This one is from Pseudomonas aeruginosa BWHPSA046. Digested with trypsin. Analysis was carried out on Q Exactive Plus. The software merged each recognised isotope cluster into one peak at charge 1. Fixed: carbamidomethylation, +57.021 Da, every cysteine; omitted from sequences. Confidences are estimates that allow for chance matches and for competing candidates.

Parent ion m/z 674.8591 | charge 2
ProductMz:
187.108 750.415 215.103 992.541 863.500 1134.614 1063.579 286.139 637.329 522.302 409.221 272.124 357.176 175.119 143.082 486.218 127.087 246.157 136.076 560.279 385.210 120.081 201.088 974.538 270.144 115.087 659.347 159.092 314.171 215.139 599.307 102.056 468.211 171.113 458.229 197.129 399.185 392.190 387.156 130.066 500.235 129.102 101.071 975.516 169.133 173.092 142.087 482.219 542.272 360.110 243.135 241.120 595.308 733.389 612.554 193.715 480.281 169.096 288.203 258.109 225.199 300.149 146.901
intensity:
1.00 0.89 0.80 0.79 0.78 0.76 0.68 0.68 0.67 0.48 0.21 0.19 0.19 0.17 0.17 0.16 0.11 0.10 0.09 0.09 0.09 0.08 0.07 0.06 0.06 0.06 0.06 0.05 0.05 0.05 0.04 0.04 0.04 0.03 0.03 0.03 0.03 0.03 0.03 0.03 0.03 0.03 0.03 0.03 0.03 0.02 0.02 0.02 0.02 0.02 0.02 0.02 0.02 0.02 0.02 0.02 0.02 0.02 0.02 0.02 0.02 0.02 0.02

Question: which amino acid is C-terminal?
Arginine (R)

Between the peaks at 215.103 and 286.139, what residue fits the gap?
The residue mass of alanine (A) is 71.037, which matches the gap of 71.036.

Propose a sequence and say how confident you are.
DVAAELLDIYAR
Certainty: 0.99

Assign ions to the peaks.
187.11 → a2+
750.42 → y6+
215.10 → b2+
992.54 → y8+
863.50 → y7+
1134.61 → y10+
1063.58 → y9+
286.14 → b3+
637.33 → y5+
522.30 → y4+
409.22 → y3+
272.12 → int. AAE
357.18 → b4+
175.12 → y1+
143.08 → int. AA
486.22 → b5+
246.16 → y2+
136.08 → immonium Y
385.21 → int. AAEL
201.09 → int. AE
974.54 → y8-H2O+
115.09 → int. AA-CO
314.17 → int. AEL
215.14 → int. EL-CO
599.31 → b6+
102.06 → immonium E
468.21 → b5-H2O+
171.11 → int. VA
392.19 → y3-NH3+
975.52 → y8-NH3+
173.09 → int. AE-CO
243.14 → int. EL
733.39 → y6-NH3+

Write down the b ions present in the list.
b2, b3, b4, b5 and b6.